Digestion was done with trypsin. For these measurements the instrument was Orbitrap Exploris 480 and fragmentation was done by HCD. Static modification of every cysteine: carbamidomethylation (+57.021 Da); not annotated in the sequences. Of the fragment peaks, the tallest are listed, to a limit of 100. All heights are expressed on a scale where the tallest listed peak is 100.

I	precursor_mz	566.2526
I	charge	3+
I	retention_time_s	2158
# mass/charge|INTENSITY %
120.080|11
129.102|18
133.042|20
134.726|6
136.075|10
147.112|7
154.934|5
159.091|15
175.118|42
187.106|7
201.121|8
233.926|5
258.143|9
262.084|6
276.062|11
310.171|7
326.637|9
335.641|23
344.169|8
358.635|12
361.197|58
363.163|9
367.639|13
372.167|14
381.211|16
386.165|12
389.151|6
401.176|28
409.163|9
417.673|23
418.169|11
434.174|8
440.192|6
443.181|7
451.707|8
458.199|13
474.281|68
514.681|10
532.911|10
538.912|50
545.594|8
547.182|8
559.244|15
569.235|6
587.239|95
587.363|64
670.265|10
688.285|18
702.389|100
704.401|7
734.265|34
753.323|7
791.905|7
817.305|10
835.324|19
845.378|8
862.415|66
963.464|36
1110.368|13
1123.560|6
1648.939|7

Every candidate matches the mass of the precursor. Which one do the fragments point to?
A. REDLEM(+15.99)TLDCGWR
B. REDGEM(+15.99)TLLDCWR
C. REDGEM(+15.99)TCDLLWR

The answer is C. A count of matched b and y ions gives 3 for A, 11 for B and 15 for C.

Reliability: 99%
Explained peaks:
175.12	y1
361.20	y2
474.28	y3
587.36	y4
702.39	y5
862.42	y6
963.46	y7
401.18	b3
458.20	b4
587.24	b5
734.27	b6
367.64	b6++
835.32	b7
418.17	b7++
1110.37	b9
344.17	y2-NH3
440.19	b4-H2O
569.24	b5-H2O
358.64	b6-H2O++
817.31	b7-H2O
409.16	b7-H2O++
547.18	b9-NH3++
559.24	a5
262.08	int(TC)
276.06	int(CD)
133.04	immonium C(cam)
159.09	immonium W